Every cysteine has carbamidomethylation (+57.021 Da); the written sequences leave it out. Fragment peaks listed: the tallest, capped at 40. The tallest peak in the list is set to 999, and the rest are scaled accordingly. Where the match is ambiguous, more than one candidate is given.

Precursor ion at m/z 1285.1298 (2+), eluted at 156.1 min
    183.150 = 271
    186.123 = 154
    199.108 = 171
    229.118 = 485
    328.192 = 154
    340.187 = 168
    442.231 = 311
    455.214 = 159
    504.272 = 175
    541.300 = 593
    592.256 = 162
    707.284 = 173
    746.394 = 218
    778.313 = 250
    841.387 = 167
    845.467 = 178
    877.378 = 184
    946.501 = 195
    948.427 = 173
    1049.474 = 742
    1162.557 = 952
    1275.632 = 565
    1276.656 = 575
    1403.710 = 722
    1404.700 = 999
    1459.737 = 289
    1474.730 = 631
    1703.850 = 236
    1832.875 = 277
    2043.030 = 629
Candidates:
* VDDPTPIEDLAGAIITAVADDCAAR: 90%
Chemical formula: C108H177N29O41S
Explained intensity: 51%
Neutral mass: 2568.245 Da
Order not fixed by the main ion series: V1-L10, G12-A13, D21-R25
What each peak is: 199.108 int. PT | 229.118 int. DL | 340.187 int. PIE | 455.214 int. PIED | 592.256 y5 | 707.284 y6 | 778.313 y7 | 877.378 y8 | 948.427 y9 | 1049.474 y10 | 1162.557 y11 | 1275.632 y12 | 1403.710 y14 | 1474.730 y15

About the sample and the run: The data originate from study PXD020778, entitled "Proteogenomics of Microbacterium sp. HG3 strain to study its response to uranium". Source organism: Microbacterium sp. Experimental condition: strain: HG3. Proteolytic enzyme: trypsin. The instrument was Q Exactive HF.